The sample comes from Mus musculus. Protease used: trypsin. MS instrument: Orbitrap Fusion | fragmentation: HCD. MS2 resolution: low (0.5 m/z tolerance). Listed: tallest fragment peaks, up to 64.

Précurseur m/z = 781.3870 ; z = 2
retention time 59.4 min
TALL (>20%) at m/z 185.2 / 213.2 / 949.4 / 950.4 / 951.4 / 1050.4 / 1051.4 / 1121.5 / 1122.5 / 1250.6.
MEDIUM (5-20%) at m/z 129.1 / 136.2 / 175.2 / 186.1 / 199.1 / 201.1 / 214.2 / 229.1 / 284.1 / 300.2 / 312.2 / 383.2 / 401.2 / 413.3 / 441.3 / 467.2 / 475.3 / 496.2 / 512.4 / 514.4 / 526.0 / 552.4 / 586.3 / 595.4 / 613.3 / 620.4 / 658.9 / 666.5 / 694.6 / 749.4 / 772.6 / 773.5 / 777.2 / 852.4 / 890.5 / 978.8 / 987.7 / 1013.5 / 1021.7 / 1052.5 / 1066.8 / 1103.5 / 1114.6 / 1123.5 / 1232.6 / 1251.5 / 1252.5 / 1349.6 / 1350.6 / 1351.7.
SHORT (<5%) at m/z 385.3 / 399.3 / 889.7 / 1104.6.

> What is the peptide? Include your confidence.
{"LVVEATPCETGWTR": 0.99}

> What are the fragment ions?
y(1) at 175.2; y(5) at 620.4; y(6) at 749.4; y(7) at 852.4; y(8) at 949.4; y(8)++ at 475.3; y(9) at 1050.4; y(9)++ at 526.0; y(10) at 1121.5; y(11) at 1250.6; y(12) at 1349.6; b(2) at 213.2; b(3) at 312.2; b(4) at 441.3; b(5) at 512.4; b(6) at 613.3; y(10)-H2O at 1103.5; y(11)-H2O at 1232.6; y(12)-H2O++ at 666.5; b(6)-H2O at 595.4; a(2) at 185.2; a(3) at 284.1; a(4) at 413.3; precursor-H2O++ at 772.6; y(8) M+1 at 950.4; y(9) M+1 at 1051.4; y(10)-H2O M+1 at 1104.6; y(10) M+1 at 1122.5; y(11) M+1 at 1251.5; y(12) M+1 at 1350.6

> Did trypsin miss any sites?
None present.

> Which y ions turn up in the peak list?
y1, y5, y6, y7, y8, y9, y10, y11 and y12.